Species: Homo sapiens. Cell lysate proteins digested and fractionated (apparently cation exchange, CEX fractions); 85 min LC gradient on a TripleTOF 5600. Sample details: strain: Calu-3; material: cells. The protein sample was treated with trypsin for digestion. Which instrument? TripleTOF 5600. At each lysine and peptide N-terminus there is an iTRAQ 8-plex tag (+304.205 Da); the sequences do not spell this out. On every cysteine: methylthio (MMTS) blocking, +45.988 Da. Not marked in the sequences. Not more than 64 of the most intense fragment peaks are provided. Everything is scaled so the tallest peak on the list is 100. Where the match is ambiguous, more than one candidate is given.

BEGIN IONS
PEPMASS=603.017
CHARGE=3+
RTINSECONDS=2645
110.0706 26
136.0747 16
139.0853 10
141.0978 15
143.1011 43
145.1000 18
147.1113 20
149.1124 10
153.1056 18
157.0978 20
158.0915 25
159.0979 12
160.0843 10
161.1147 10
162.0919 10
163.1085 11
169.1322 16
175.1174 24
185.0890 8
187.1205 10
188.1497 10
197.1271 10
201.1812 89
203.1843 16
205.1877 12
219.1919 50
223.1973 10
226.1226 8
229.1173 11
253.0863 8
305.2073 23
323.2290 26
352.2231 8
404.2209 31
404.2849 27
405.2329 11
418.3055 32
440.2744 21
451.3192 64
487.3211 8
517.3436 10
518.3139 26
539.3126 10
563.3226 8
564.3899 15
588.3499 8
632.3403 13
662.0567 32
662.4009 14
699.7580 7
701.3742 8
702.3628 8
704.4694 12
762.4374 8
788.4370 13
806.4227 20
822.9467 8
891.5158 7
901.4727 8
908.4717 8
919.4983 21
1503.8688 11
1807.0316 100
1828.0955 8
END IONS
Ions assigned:
136.0747: imm(Y)
158.0915: y1-NH3
175.1174: y1
305.2073: cleaved tag
352.2231: b3++
404.2209: y3
588.3499: b7++
632.3403: y5
908.4717: y7
1807.0316: precursor
Potential peptides:
  LERPVIYIDQTR (0.90)
Elemental formula: C74[13C]7H135N22[15N]O23
Calculated mass: 1806.0306 Da
Intensity explained: 22%
Cleavages seen: 5 of 11
Source protein: Amine oxidase [flavin-containing] B (MAOB, P27338)
Position in protein: 231-242
Residues the ladder does not order: L1-R3, P4-V5, I6-Y7, I8-D9, Q10-T11